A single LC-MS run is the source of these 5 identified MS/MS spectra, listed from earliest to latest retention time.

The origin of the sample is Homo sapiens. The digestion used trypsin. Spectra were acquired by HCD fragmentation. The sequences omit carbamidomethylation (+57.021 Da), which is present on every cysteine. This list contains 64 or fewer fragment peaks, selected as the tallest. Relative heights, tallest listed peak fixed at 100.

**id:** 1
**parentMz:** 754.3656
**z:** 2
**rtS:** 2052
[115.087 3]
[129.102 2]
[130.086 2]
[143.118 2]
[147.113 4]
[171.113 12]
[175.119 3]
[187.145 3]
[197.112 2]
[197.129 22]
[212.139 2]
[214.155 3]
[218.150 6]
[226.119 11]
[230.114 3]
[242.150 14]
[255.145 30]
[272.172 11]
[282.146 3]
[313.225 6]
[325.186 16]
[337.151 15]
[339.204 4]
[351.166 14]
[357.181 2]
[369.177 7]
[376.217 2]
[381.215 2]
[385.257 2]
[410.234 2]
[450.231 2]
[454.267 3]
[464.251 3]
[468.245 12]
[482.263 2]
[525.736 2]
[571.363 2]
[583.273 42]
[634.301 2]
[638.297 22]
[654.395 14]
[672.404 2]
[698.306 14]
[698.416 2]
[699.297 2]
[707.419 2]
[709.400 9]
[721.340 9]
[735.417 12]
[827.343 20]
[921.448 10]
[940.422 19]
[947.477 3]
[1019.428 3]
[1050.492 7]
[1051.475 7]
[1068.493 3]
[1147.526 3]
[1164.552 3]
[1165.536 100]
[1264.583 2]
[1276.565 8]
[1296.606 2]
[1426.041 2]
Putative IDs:
1. LTQPQLEN[+0.9840]DSYAK | 0.99
Mods: deamidation on N8; Residues the ladder does not order: L1-Q3
Ion assignments: 129.102 y1-18, 130.086 y1-17, 147.113 y1, 187.145 a2, 197.129 b2-18, 214.155 int(QL-28), 218.150 y2, 226.119 int(QP), 230.114 int(TQ), 242.150 int(QL), 325.186 b3-18, 339.204 int(PQL), 381.215 y3, 450.231 y4-18, 468.245 y4, 525.736 y9-18^2+, 583.273 y5, 638.297 y11-18^2+, 698.306 y6, 827.343 y7, 940.422 y8, 1068.493 y9, 1147.526 y10-18, 1165.536 y10, 1276.565 y11-17

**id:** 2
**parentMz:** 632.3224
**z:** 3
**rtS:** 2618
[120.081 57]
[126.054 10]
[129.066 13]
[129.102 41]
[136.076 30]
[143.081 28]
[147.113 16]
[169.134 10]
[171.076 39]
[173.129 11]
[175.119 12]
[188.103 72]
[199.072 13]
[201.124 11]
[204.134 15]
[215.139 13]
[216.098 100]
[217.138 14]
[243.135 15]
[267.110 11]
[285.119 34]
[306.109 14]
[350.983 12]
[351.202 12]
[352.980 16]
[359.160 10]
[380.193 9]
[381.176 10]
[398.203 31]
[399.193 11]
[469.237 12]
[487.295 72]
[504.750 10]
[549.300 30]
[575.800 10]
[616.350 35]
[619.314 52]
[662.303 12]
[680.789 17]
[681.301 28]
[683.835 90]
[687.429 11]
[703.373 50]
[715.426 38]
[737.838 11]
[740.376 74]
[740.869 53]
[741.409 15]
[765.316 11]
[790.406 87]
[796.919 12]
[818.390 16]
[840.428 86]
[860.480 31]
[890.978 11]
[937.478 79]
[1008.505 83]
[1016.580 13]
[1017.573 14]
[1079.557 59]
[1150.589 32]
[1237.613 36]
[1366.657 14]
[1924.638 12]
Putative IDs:
1. NTSLIESAAAFSSQ[+0.9840]PSRK | 0.99
Mods: deamidation on Q14; Residues the ladder does not order: N1-T2, P15-R17
Ion assignments: 120.081 imm. F, 129.102 y1-18, 143.081 int(AA), 147.113 y1, 173.129 int(SL-28), 188.103 a2, 199.072 b2-17, 201.124 int(SL), 215.139 int(IE-28), 216.098 b2, 243.135 int(IE), 285.119 b3-18, 398.203 b4-18, 399.193 b4-17, 469.237 y8^2+, 487.295 y4, 504.750 y9^2+, 575.800 y11^2+, 616.350 y5, 619.314 y12^2+, 683.835 y13^2+, 703.373 y6, 740.376 y14^2+, 790.406 y7, 796.919 y15^2+, 840.428 y16^2+, 937.478 y8, 1008.505 y9, 1079.557 y10, 1150.589 y11, 1237.613 y12, 1366.657 y13

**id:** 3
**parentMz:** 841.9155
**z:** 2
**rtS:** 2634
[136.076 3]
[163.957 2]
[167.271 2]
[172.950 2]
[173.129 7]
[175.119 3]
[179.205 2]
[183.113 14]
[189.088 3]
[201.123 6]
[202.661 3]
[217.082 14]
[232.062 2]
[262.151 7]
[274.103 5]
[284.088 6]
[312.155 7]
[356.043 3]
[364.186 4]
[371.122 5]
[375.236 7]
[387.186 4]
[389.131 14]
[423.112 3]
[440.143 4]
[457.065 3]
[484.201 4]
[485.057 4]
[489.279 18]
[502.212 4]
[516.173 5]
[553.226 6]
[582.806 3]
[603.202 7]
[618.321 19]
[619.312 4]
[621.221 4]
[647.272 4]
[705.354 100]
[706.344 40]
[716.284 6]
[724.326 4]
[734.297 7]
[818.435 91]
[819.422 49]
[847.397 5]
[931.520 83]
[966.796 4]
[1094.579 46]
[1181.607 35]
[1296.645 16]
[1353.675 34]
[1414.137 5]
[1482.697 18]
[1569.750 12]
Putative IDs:
1. ISEGN[+0.9840]SYLLSENLSR | 0.99
Mods: deamidation on N5; Residues the ladder does not order: none
Ion assignments: 136.076 imm. Y, 173.129 a2, 175.119 y1, 183.113 b2-18, 189.088 int(SE-28), 201.123 b2, 217.082 int(SE), 262.151 y2, 274.103 int(SEG), 312.155 b3-18, 364.186 int(SYL), 375.236 y3, 387.186 b4, 389.131 int(SEGN[+0.9840]), 484.201 b5-18, 489.279 y4, 502.212 b5, 582.806 y10-17^2+, 618.321 y5, 705.354 y6, 734.297 b7-18, 818.435 y7, 847.397 b8-18, 931.520 y8, 1094.579 y9, 1181.607 y10, 1296.645 y11, 1353.675 y12, 1482.697 y13, 1569.750 y14

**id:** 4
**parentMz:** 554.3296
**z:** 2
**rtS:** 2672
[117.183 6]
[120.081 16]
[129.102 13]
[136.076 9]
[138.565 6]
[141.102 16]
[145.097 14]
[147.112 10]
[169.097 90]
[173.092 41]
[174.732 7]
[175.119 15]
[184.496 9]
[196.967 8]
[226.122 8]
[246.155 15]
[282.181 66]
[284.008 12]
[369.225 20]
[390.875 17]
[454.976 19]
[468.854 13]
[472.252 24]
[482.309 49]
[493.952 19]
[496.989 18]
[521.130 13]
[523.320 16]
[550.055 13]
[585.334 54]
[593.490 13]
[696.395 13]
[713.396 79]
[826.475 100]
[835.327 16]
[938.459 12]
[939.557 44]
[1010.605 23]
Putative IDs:
1. PAILQLPQ[+0.9840]AR | 0.99
Mods: deamidation on Q8; Residues the ladder does not order: P7-Q8
Ion assignments: 141.102 a2, 169.097 b2, 175.119 y1, 246.155 y2, 282.181 b3, 472.252 y4, 523.320 b5, 585.334 y5, 713.396 y6, 826.475 y7, 939.557 y8, 1010.605 y9

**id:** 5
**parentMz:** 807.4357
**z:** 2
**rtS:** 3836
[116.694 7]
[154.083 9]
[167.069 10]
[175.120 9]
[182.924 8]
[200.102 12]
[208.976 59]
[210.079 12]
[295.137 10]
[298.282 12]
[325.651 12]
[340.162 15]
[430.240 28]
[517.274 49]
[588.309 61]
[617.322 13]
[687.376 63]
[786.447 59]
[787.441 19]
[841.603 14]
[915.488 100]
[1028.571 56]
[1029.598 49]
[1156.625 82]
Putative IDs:
1. AQGTVQLEVVASPASR at M+1 | 0.90
Mods: none; Residues the ladder does not order: A1-Q2, G3-V5, P13-S15
Ion assignments: 175.120 y1, 200.102 b2, 340.162 b4-18, 430.240 y4, 517.274 y5, 588.309 y6, 687.376 y7, 786.447 y8, 915.488 y9, 1028.571 y10, 1156.625 y11